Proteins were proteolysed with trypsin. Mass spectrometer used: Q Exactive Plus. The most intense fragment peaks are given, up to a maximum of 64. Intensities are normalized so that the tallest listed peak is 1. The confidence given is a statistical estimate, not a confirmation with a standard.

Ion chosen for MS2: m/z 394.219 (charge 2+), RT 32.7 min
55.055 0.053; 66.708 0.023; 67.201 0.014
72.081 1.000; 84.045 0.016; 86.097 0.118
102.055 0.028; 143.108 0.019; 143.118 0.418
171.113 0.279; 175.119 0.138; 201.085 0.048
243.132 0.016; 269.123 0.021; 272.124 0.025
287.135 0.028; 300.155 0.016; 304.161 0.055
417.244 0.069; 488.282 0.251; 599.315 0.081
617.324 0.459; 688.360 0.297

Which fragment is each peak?
175.119 -> y1 +R, 304.161 -> y2 +E, 417.244 -> y3 +L, 488.282 -> y4 +A, 617.324 -> y5 +E, 688.360 -> y6 +A, 171.113 -> b2 +VA, 300.155 -> b3 +E, 287.135 -> y2-NH3, 599.315 -> y5-H2O, 143.118 -> a2, 201.085 -> int. AE, 243.132 -> int. LE, 272.124 -> int. AEA, 72.081 -> V immonium, 84.045 -> E-H2O immonium, 86.097 -> L/I immonium, 102.055 -> E immonium

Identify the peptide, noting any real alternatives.
- VAEALER, probability 99%